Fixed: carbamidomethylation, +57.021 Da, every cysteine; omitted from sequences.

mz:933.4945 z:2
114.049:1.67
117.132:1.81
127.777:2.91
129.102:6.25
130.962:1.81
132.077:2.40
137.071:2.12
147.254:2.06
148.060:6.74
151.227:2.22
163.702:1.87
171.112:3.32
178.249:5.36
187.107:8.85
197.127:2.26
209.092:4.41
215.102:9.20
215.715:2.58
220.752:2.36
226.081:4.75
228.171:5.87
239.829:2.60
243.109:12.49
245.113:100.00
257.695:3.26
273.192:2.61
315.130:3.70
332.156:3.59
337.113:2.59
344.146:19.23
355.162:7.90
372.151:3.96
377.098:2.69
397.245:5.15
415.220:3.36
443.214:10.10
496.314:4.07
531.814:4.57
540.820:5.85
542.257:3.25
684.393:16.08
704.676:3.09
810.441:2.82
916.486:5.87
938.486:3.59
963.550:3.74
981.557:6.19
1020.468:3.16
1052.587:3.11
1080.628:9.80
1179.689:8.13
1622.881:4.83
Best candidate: DVEVKLPVTVVAENQPE
Confidence in the match: 99%
Calculated monoisotopic mass: 1864.9782 Da; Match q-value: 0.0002
Assignments: 148.060 is y1+ | 171.112 is internal-VA | 187.107 is a2+ | 197.127 is internal-PV | 215.102 is b2+ | 228.171 is internal-VK | 243.109 is internal-NQ | 245.113 is y2+ | 315.130 is internal-AEN | 344.146 is b3+ | 355.162 is y3-H2O+ | 372.151 is internal-ENQ | 397.245 is internal-PVTV | 415.220 is a4+ | 443.214 is b4+ | 496.314 is internal-PVTVV | 531.814 is b10-H2O++ | 540.820 is b10++ | 684.393 is b6+ | 963.550 is b9-H2O+ | 981.557 is b9+ | 1080.628 is b10+ | 1179.689 is b11+

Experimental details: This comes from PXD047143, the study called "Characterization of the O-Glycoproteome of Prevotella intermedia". The sample was sourced from Prevotella intermedia ATCC 25611 = DSM 20706. The sample: strain: ATCC 25611. Proteins were digested with trypsin. For these measurements the instrument was Orbitrap Fusion Lumos.